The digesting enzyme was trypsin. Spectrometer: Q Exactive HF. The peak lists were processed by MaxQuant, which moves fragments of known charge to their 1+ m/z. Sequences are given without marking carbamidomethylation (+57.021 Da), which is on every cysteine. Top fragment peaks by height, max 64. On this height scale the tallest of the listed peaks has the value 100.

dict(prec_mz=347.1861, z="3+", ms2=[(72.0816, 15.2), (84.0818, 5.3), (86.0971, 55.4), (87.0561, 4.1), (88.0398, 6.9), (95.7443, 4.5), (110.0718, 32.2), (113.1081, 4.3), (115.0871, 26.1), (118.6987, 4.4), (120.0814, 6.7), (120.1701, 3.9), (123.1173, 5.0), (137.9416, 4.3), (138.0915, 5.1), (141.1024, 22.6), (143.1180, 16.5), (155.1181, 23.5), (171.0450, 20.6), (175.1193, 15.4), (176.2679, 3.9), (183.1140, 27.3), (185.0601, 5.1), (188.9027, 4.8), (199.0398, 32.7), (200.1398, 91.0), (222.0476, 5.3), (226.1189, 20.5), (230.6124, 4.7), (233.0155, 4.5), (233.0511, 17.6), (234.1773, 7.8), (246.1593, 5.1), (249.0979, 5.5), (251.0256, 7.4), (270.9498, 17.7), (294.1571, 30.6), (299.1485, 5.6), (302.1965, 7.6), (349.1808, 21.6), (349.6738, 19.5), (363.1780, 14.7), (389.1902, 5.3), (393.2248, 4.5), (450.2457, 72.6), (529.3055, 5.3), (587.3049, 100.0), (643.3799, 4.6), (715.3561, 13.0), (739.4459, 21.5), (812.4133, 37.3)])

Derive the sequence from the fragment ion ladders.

Precursor m/z = 347.1861, charge = 3+, neutral mass = 1038.536 Da.

For the y series, read from the C-terminus and start from water plus a proton (19.018):
y1 175.1193: +156.1015 = R
y2 246.1593: +71.0400 = A
y3 393.2248: +147.0655 = F
y4 450.2457: +57.0209 = G
y5 587.3049: +137.0592 = H
y6 715.3561: +128.0512 = Q
y7 812.4133: +97.0572 = P
MH+ exceeds the last y ion by 227.13, corresponding to perhaps A + R, or L/I + N, or Q + V (order unknown)

That gives (227.13 Da)PQHGFAR; these steps do not settle the rest.

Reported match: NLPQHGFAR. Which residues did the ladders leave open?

- NL: calculated 227.127, observed 227.13
Total: 1038.536 Da calculated, 1038.536 Da from the precursor.

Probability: 99%
Peaks accounted for:
immonium L/I: 86.0971
a1: 87.0561
immonium H: 110.0718
immonium F: 120.0814
y1: 175.1193
a2: 200.1398
internal PQ: 226.1189
y2: 246.1593
y5^2: 294.1571
y6-NH3^2: 349.6738
internal PQH: 363.1780
b7-NH3^2: 389.1902
y3: 393.2248
y4: 450.2457
y5: 587.3049
y6: 715.3561
y7: 812.4133